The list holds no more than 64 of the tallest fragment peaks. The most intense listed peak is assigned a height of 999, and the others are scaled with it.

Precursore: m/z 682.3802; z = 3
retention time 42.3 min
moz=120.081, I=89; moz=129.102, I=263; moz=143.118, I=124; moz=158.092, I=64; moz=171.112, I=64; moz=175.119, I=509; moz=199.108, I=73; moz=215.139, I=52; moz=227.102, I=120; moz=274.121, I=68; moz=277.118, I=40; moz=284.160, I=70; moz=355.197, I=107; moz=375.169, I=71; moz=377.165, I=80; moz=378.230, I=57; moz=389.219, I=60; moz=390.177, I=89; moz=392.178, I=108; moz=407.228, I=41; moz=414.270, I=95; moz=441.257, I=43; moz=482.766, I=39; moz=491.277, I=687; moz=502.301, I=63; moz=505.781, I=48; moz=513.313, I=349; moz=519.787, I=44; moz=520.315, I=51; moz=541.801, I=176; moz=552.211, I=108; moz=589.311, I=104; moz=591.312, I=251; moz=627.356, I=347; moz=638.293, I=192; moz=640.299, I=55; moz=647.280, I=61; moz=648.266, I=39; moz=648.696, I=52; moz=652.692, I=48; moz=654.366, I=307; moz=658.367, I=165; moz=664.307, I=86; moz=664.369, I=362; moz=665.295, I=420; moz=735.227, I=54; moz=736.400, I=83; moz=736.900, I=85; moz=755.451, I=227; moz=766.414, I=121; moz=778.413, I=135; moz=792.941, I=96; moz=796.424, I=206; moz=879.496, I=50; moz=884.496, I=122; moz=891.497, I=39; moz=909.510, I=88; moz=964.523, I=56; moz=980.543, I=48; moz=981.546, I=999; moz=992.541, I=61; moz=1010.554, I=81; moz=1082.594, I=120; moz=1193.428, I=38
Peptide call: LGK(+162.05)LFEITPEKNPQLR (probable, 90%)
Mods: a hexose on K3
Mass error: -0.8 ppm
Explained intensity: 52%
Backbone bonds with an ion: 10 of 15
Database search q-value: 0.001
Fragment annotation:
moz=120.081, I=89, annotation=immonium F; moz=129.102, I=263, annotation=?; moz=143.118, I=124, annotation=a2; moz=158.092, I=64, annotation=y1-NH3; moz=171.112, I=64, annotation=b2; moz=175.119, I=509, annotation=y1; moz=199.108, I=73, annotation=int. TP; moz=215.139, I=52, annotation=int. IT; moz=227.102, I=120, annotation=int. PE; moz=274.121, I=68, annotation=?; moz=277.118, I=40, annotation=int. FE; moz=284.160, I=70, annotation=?; moz=355.197, I=107, annotation=int. PEK; moz=375.169, I=71, annotation=?; moz=377.165, I=80, annotation=?; moz=378.230, I=57, annotation=y6++; moz=389.219, I=60, annotation=?; moz=390.177, I=89, annotation=?; moz=392.178, I=108, annotation=?; moz=407.228, I=41, annotation=?; moz=414.270, I=95, annotation=?; moz=441.257, I=43, annotation=?; moz=482.766, I=39, annotation=y8-NH3++; moz=491.277, I=687, annotation=y8++; moz=502.301, I=63, annotation=?; moz=505.781, I=48, annotation=?; moz=513.313, I=349, annotation=y4; moz=519.787, I=44, annotation=?; moz=520.315, I=51, annotation=?; moz=541.801, I=176, annotation=y9++; moz=552.211, I=108, annotation=?; moz=589.311, I=104, annotation=?; moz=591.312, I=251, annotation=?; moz=627.356, I=347, annotation=y5; moz=638.293, I=192, annotation=?; moz=640.299, I=55, annotation=?; moz=647.280, I=61, annotation=?; moz=648.266, I=39, annotation=?; moz=648.696, I=52, annotation=?; moz=652.692, I=48, annotation=?; moz=654.366, I=307, annotation=?; moz=658.367, I=165, annotation=?; moz=664.307, I=86, annotation=?; moz=664.369, I=362, annotation=?; moz=665.295, I=420, annotation=?; moz=735.227, I=54, annotation=?; moz=736.400, I=83, annotation=y12++; moz=736.900, I=85, annotation=y12++ M+1; moz=755.451, I=227, annotation=y6; moz=766.414, I=121, annotation=?; moz=778.413, I=135, annotation=?; moz=792.941, I=96, annotation=y13++; moz=796.424, I=206, annotation=?; moz=879.496, I=50, annotation=?; moz=884.496, I=122, annotation=y7; moz=891.497, I=39, annotation=?; moz=909.510, I=88, annotation=?; moz=964.523, I=56, annotation=y8-NH3; moz=980.543, I=48, annotation=?; moz=981.546, I=999, annotation=y8; moz=992.541, I=61, annotation=?; moz=1010.554, I=81, annotation=?; moz=1082.594, I=120, annotation=y9; moz=1193.428, I=38, annotation=?

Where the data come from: Conditions of this sample: organism: Glycine max; material: soybean protein isolate; extract: alkaline extraction, acid precipitation, soluble at pH 7.2, ultrafiltration 3 kDa. Proteolysis was carried out with trypsin. Spectra from Orbitrap Exploris 480, fragmentation method HCD.